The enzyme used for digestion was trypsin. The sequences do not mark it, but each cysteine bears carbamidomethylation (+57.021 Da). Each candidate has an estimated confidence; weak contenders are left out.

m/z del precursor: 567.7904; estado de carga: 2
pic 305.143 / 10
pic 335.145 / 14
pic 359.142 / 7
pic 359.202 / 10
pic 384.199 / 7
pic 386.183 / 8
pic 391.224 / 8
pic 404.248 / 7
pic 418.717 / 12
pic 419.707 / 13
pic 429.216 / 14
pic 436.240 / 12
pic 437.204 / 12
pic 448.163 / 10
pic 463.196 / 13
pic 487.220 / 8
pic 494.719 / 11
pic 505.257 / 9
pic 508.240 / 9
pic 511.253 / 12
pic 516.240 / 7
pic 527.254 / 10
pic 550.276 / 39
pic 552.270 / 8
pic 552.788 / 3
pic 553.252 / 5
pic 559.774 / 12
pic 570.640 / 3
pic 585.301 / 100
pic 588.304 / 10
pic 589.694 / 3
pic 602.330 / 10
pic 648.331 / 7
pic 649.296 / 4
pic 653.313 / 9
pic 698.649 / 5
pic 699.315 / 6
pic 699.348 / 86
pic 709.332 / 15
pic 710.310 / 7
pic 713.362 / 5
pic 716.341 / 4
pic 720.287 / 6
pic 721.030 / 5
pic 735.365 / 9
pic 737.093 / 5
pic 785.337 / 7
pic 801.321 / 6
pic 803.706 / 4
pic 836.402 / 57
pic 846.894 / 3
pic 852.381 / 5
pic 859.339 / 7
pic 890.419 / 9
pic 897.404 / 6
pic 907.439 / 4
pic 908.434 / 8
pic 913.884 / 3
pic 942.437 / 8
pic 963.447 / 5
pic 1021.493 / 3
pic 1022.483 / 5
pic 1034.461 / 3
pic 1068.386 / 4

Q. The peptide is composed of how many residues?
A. 10 residues.

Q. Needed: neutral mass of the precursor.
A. Take the m/z, subtract 1.00728, multiply what remains by 2, and you get 1133.566 Da.

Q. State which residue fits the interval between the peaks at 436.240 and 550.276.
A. The gap equals 114.036 and corresponds to asparagine (N), which has a residue mass of 114.043.

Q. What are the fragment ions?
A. y5 585.301, y6 +N 699.348, y7 +H 836.402, y8 +A 907.439, y9 +N 1021.493, y9++ 511.253, b4 436.240, b5 +N 550.276, y8-NH3 890.419, b7-H2O 716.341, b9-H2O 942.437

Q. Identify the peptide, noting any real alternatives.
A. LNAHNPSPER
Probability: 99%

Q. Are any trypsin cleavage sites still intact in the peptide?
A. None were missed.

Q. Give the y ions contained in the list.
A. y5, y6, y7, y8 and y9.

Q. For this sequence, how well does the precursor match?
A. With a calculated m/z of 567.7862, the error comes to +7.5 ppm.